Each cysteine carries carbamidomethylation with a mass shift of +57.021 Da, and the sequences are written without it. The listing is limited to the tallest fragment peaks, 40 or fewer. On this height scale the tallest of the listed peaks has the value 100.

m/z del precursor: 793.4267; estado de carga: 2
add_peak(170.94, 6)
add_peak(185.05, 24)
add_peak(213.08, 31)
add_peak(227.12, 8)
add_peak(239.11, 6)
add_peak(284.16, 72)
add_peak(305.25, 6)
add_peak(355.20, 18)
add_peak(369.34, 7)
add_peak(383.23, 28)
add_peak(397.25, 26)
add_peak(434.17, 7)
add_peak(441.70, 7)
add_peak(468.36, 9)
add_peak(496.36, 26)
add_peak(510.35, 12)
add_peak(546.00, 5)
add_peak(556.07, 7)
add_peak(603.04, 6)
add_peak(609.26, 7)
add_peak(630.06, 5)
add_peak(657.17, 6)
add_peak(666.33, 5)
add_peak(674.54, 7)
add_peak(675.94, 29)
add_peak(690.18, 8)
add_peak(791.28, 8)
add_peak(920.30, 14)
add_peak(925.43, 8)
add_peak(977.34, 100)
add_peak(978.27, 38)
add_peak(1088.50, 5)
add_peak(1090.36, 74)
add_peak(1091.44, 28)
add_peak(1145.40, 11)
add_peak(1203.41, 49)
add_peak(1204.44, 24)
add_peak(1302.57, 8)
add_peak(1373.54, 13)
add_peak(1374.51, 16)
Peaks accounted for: 305.25 y3 | 434.17 y4 | 791.28 y7 | 920.30 y8 | 977.34 y9 | 1090.36 y10 | 1203.41 y11 | 1302.57 y12 | 1373.54 y13 | 213.08 b2 | 284.16 b3 | 383.23 b4 | 496.36 b5 | 609.26 b6 | 666.33 b7 | 185.05 a2 | 355.20 a4 | 468.36 a5 | 978.27 y9 M+1 | 1091.44 y10 M+1 | 1204.44 y11 M+1
Call: LVAVLIGENNEESAK
How sure: 99%
Close rivals: none in contention
Precursor error: +1.9 ppm | Intensity explained: 76% | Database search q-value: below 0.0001 | From protein: Electron transfer flavoprotein FAD-binding domain protein (etfA, D6GU06) | Organism: Filifactor alocis | Order not fixed by the main ion series: L1-V2, N9-E11, S13-K15

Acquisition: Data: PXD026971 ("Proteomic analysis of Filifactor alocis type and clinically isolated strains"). Sample: Filifactor alocis. The sample: material: cells; medium: fastidious anaerobe agar; time: 3 days; extract: tryptic digest (PreOmics iST). Digestion: trypsin. Acquired on Orbitrap Fusion with HCD. Expect fragment mass errors of up to 0.5 m/z.